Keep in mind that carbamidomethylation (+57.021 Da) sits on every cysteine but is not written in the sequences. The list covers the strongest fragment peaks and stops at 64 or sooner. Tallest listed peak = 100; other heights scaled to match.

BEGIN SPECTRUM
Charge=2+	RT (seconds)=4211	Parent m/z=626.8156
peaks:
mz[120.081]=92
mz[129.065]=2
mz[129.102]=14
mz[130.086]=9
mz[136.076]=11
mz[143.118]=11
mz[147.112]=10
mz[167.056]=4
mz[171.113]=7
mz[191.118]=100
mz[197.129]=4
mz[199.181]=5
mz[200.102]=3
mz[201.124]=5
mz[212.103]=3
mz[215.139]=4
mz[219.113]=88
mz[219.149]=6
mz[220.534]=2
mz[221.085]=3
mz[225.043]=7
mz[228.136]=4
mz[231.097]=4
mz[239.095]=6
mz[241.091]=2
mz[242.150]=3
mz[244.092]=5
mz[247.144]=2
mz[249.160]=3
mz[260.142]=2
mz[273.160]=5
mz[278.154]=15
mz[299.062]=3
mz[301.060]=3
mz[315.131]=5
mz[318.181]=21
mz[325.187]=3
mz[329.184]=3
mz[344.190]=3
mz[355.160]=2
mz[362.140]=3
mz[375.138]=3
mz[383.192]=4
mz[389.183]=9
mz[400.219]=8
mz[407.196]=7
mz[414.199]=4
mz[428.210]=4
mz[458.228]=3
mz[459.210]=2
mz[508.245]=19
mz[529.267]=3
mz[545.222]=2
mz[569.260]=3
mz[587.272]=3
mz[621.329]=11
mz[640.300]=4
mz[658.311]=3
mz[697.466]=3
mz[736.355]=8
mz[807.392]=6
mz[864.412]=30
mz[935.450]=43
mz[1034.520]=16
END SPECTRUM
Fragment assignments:
147.112	y1 +K
278.154	y2 +M
407.196	y3 +E
508.245	y4 +T
621.329	y5 +I
736.355	y6 +D
807.392	y7 +A
864.412	y8 +G
935.450	y9 +A
1034.520	y10 +V
219.113	b2 +AF
318.181	b3 +V
129.102	y1-H2O
130.086	y1-NH3
260.142	y2-H2O
389.183	y3-H2O
191.118	a2
129.065	internal-AG
143.118	internal-VA-CO
171.113	internal-VA
197.129	internal-IT-H2O
200.102	internal-AGA
215.139	internal-IT
219.149	internal-FV-CO
228.136	internal-VAG
231.097	internal-TE
244.092	internal-GAD
247.144	internal-FV
315.131	internal-AGAD
362.140	internal-TEM
459.210	internal-DITE
120.081	imm(F)
Top hit: AFVAGADITEMK (prob. 0.75); or other (prob. 0.25)

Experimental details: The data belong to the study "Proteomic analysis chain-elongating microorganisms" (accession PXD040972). Recorded for this sample: organism: Clostridium kluyveri-dominated enrichment culture; material: cell pellet; medium: mineral medium. Enzyme: trypsin. MS/MS on Q Exactive, fragmentation by HCD.